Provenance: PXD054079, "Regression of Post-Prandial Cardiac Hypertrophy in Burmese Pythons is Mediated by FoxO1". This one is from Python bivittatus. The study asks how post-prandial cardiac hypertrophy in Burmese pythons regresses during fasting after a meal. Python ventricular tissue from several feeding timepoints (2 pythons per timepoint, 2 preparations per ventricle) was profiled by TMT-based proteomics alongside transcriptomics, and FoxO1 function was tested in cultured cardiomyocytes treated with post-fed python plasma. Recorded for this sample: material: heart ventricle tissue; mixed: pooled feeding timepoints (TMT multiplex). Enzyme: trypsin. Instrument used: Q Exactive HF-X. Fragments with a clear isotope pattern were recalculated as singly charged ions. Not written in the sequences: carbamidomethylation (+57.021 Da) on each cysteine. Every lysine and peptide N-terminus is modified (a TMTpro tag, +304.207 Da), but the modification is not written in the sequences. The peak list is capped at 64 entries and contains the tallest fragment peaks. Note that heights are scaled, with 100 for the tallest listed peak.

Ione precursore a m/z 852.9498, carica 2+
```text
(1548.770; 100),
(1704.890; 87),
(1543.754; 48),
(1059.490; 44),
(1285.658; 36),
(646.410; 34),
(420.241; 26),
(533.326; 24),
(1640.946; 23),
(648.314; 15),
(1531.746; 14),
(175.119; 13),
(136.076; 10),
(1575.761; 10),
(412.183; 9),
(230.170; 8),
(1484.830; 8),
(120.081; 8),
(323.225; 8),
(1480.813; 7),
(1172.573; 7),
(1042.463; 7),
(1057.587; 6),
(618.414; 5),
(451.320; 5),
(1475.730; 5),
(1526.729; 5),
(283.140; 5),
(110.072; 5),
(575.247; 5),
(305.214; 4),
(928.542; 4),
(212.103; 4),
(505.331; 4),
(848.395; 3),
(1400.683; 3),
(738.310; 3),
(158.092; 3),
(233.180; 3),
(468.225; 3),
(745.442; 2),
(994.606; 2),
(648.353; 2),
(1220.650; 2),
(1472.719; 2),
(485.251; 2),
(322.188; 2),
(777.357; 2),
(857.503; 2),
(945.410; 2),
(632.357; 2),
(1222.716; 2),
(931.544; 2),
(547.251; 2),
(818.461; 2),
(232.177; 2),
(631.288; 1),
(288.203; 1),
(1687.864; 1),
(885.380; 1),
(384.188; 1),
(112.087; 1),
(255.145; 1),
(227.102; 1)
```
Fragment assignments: 175.12 y1 +R, 322.19 y2 +F, 485.25 y3 +Y, 648.31 y4 +Y, 777.36 y5 +E, 848.40 y6 +A, 1059.49 y8 +PN, 1172.57 y9 +I, 1285.66 y10 +L, 420.24 b1 +D, 533.33 b2 +L, 646.41 b3 +I, 857.50 b5 +PN, 928.54 b6 +A, 1057.59 b7 +E, 1220.65 b8 +Y, 158.09 y1-NH3, 468.23 y3-NH3, 631.29 y4-NH3, 945.41 y7-NH3, 1042.46 y8-NH3, 505.33 a2, 618.41 a3, 1704.89 precursor, 212.10 int(PN), 283.14 int(PNA), 412.18 int(PNAE), 575.25 int(PNAEY), 738.31 int(PNAEYY), 112.09 imm(R-NH3), 120.08 imm(F), 136.08 imm(Y), 305.21 cleaved tag
Hits: {"DLIPNAEYYFR": "firm"}
Molecular formula: C74[13C]7H118N16[15N]2O22
Mass error: +0.4 ppm
Protein: Titin (TTN, A0A9F5I8Y1)
Residues: 13834-13844
Taxon: Python bivittatus